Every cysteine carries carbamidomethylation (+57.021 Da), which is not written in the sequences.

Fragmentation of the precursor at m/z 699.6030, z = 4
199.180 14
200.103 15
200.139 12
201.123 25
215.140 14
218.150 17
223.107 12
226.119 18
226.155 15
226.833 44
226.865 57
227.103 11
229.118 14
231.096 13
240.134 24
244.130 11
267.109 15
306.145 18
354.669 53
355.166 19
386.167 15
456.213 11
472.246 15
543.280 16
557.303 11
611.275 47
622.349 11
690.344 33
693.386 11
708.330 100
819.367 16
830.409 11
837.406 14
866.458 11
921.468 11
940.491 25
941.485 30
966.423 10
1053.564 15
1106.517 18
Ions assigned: internal-AQ at 200.103; internal-KA at 200.139; internal-EV-CO at 201.123; b2-H2O at 226.119; b2-NH3 at 227.103; internal-EV at 229.118; internal-TE at 231.096; b2 at 244.130; y2-H2O at 267.109; y5++ at 306.145; y6++ at 354.669; b3-H2O at 355.166; y3 at 386.167; internal-PQTE at 456.213; b4 at 472.246; b5 at 543.280; y5 at 611.275; b6 at 690.344; y6 at 708.330; y7-H2O at 819.367; y8 at 966.423; b9 at 1106.517
Interpretation: DKEVAFWTELLAQKAVEEPPQTEH, probability 90%
PTMs: none
Elemental formula: C126H191N31O41
Theoretical neutral mass: 2794.3814 Da
Bonds covered: 9 of 23
Protein: Carboxylic ester hydrolase (LOC100050685, A0A9L0SFT5)
Protein positions: 527-550

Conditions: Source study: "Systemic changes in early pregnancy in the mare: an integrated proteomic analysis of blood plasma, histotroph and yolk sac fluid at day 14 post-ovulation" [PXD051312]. Sample organism: Equus caballus. Recorded for this sample: health: non-pregnant; time: day 14 post-ovulation. The proteins underwent trypsin digestion. Fragmented using HCD.